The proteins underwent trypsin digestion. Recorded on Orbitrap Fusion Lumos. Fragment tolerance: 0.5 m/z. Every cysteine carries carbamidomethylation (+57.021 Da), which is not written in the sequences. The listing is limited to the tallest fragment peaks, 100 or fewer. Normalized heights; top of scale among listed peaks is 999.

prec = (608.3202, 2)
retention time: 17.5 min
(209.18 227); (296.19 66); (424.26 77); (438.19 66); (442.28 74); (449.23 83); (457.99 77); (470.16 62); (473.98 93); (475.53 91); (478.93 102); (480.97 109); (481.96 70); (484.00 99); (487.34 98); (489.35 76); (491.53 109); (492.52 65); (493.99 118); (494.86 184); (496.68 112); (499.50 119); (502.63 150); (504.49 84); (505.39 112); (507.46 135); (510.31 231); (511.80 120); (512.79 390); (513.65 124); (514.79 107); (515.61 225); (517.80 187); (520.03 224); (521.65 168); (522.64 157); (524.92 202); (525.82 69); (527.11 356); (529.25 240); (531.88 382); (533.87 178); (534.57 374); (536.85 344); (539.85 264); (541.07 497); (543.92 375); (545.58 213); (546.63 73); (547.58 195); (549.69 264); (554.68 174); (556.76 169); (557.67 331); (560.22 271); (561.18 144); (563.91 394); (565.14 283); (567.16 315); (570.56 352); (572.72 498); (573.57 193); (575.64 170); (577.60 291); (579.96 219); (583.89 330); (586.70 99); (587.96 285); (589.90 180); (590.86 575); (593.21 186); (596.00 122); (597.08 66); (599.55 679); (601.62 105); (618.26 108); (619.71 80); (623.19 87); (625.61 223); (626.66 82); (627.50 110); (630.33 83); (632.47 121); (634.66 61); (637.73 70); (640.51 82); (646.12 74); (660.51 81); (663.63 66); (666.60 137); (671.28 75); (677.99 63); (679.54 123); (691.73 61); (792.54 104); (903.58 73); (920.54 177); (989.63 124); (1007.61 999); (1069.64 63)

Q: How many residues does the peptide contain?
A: Residue count: 11.

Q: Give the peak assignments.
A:
ion	m/z
b2	209.18
b3	296.19
b4	424.26
y4	449.23
y9^2+	504.49
y10^2+	572.72
p-H2O^2+	599.55
y6	679.54
y7	792.54
y8-NH3	903.58
y8	920.54
y9	1007.61
b10	1069.64

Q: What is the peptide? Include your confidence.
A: AHSQLETSSKK, 99%

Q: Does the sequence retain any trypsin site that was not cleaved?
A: Yes, 1: after K10.

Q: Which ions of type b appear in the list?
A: b2, b3, b4 and b10.